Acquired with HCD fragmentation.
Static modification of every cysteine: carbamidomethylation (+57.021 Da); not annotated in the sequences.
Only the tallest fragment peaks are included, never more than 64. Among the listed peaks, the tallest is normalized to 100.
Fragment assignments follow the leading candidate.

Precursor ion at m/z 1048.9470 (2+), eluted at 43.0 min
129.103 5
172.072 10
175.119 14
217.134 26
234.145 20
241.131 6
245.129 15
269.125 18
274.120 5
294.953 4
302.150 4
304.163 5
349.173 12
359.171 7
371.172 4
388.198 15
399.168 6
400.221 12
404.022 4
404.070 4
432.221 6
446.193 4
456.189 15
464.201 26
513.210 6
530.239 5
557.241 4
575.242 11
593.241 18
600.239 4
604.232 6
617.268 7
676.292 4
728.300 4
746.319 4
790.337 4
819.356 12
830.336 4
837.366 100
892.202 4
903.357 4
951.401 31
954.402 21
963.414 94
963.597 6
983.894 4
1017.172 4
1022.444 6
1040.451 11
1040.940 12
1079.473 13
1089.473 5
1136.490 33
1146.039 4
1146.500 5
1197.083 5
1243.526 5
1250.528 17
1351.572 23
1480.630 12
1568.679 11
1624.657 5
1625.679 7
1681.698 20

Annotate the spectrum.
129.103 [y1-H2O] | 172.072 [b2] | 217.134 [int. PF-CO] | 234.145 [y2] | 241.131 [a3] | 245.129 [int. PF] | 269.125 [b3] | 302.150 [int. PFG] | 349.173 [y3] | 359.171 [int. NPF] | 399.168 [b4-NH3] | 446.193 [y4-H2O] | 456.189 [b5-NH3] | 464.201 [y4] | 513.210 [b6-NH3] | 530.239 [b6] | 593.241 [y5] | 600.239 [b7-NH3] | 617.268 [b7] | 676.292 [y13++] | 728.300 [b8-H2O] | 746.319 [b8] | 819.356 [y7-H2O] | 830.336 [b9-NH3] | 837.366 [y7] | 951.401 [y8] | 954.402 [y19-H2O++] | 963.414 [y19++] | 1022.444 [y9] | 1079.473 [y10] | 1136.490 [y11] | 1146.500 [b13] | 1250.528 [y12] | 1351.572 [y13] | 1480.630 [y14] | 1624.657 [y16] | 1681.698 [y17]

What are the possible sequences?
{"GNPFGGSETNGGANPFEDDSK": 0.99}

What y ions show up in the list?
y2, y3, y4, y5, y7, y8, y9, y10, y11, y12, y13, y14, y16, y17 and y19.

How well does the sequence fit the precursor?
Compared with the calculated m/z (1048.9432), the error amounts to +3.6 ppm.

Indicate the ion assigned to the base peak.
m/z 837.366, ion y7, the last 7 residues (PFEDDSK), charge 1+.

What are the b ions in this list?
b2, b3, b6, b7, b8 and b13.